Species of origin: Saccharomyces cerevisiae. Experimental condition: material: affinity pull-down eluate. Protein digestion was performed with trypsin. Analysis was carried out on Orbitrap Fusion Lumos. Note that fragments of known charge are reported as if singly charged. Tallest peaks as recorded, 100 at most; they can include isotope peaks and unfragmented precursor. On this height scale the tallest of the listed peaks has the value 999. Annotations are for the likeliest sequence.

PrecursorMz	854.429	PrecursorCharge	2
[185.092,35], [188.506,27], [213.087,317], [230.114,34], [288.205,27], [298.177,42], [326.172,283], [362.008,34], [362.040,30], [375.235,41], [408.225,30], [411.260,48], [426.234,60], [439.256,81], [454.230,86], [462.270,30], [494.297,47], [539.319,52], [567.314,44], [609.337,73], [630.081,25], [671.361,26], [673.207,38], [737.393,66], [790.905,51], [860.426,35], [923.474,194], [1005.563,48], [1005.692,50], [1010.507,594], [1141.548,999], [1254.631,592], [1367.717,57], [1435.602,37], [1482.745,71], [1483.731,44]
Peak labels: 288.205 -> y2 +LR, 375.235 -> y3 +S, 462.270 -> y4 +S, 609.337 -> y5 +F, 737.393 -> y6 +Q, 923.474 -> y7 +W, 1010.507 -> y8 +S, 1141.548 -> y9 +M, 1254.631 -> y10 +L, 1367.717 -> y11 +L, 1482.745 -> y12 +D, 454.230 -> b5, 567.314 -> b6 +L, 426.234 -> a5, 539.319 -> a6, 185.092 -> internal PD-CO, 213.087 -> internal PD, 326.172 -> internal PDL, 439.256 -> internal PDLL
First choice: GAPDLLMSWQFSSLR (confidence 0.99)
Modifications: none
Chemical formula: C77H118N20O22S
Share of listed intensity explained: 85%
Protein: Acetyl-CoA carboxylase, mitochondrial (HFA1, P32874)
Species: Saccharomyces cerevisiae
Order taken from the database: G1-P3, L14-R15